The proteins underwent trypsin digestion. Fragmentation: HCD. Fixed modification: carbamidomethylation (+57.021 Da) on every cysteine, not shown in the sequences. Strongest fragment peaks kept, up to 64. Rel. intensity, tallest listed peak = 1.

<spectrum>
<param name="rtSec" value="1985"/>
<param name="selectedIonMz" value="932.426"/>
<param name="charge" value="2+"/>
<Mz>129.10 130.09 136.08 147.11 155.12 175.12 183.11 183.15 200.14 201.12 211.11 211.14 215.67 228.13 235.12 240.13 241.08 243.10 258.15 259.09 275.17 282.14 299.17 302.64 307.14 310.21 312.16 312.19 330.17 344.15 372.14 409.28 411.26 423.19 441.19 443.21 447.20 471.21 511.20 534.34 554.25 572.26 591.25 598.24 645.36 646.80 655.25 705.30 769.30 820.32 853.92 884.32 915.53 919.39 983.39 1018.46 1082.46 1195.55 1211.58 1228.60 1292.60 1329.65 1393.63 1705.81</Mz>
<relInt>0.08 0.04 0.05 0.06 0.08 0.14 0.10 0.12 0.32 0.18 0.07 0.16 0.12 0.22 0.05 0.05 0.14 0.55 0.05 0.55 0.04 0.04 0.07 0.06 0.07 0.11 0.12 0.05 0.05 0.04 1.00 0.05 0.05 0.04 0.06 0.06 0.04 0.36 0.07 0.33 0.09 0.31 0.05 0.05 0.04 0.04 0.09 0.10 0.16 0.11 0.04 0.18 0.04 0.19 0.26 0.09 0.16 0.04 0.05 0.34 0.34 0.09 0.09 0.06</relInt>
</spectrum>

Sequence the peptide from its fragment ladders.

With m/z 932.426 and charge 2+, the precursor has a neutral mass of 1862.837 Da.

The y-ion series, read from the C-terminus, with a start of 19.018 (water plus a proton):
y1 147.11: +128.09 = K
y2 307.14: +160.03 = C(+57.02)
y4 511.20: +204.06 = maybe G + M(+15.99); order not shown
y5 598.24: +87.04 = S
y6 655.25: +57.01 = G
y7 769.30: +114.05 = N
y8 884.32: +115.02 = D
y9 983.39: +99.07 = V
y10 1082.46: +99.07 = V
y11 1195.55: +113.09 = L/I
y12 1292.60: +97.05 = P
y13 1393.63: +101.03 = T
Mass difference, last y ion to MH+: 470.21 = a stretch that the mass alone does not identify

b ladder, starting at 1.007 for a proton, read from the N-terminus:
b2 243.10: +242.09 = maybe N + Q; order not shown
b3 372.14: +129.04 = E
b4 471.21: +99.07 = V
b5 572.26: +101.05 = T

Together the steps give <242.09>EVTPLVVDNGS<204.06>CK, with each open stretch written as its mass. Mass does not tell L from I, so L stands for either.

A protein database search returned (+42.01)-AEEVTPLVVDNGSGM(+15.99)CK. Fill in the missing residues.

(+42.01)-AE weighs 242.090, for the gap of 242.09.
GM(+15.99) weighs 204.057, for the gap of 204.06.
Whole peptide: calculated 1862.839 Da, measured 1862.837.

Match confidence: high, 99%
Marked peaks:
mz,ion
147.11,y1 +K
307.14,y2 +C
511.20,y4 +GM(+15.99)
598.24,y5 +S
655.25,y6 +G
769.30,y7 +N
884.32,y8 +D
983.39,y9 +V
1082.46,y10 +V
1195.55,y11 +L
1292.60,y12 +P
646.80,y12^2
1393.63,y13 +T
243.10,b2 +(+42.01)-AE
372.14,b3 +E
471.21,b4 +V
572.26,b5 +T
129.10,y1-H2O
130.09,y1-NH3
447.20,y4-CH4SO
591.25,y6-CH4SO
705.30,y7-CH4SO
820.32,y8-CH4SO
919.39,y9-CH4SO
1018.46,y10-CH4SO
1228.60,y12-CH4SO
1329.65,y13-CH4SO
554.25,b5-H2O
344.15,a3
443.21,a4
183.11,VT-H2O internal
183.15,PL-CO internal
201.12,VT internal
211.14,PL internal
241.08,EE-H2O internal
259.09,EE internal
310.21,PLV internal
312.19,TPL internal
409.28,PLVV internal
411.26,VTPL internal